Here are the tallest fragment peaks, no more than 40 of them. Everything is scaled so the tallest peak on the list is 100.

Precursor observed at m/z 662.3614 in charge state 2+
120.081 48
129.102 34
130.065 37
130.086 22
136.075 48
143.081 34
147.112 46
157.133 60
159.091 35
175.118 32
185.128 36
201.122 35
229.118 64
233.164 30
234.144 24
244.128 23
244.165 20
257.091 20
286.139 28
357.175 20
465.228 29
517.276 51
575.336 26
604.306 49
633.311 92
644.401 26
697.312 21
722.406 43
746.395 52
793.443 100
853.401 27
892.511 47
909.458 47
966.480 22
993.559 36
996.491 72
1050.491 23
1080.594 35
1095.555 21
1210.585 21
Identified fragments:
147.112	y1 +K
575.336	y5
722.406	y6 +F
793.443	y7 +A
892.511	y8 +V
993.559	y9 +T
1080.594	y10 +S
143.081	b2 +AA
244.128	b3 +T
129.102	y1-H2O
130.086	y1-NH3
120.081	imm. F
Candidates, best first: {"AATSTVAFSDLLK": "99%"}
Mods: none
Precursor mass error: +0.0 ppm
Share of listed intensity explained: 32%
Bond coverage: 8 of 12
Protein match: Uncharacterized protein LOC116303434 isoform X1 (LOC116303434, A0A6P8IP60)
Protein positions: 250-262
Neutral mass: 1322.708 Da
Residues the ladder does not order: S9-L12

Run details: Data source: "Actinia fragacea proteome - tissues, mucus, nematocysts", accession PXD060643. Sample: Actinia fragacea. The proteins had been digested by trypsin. The spectra were recorded on Q Exactive HF.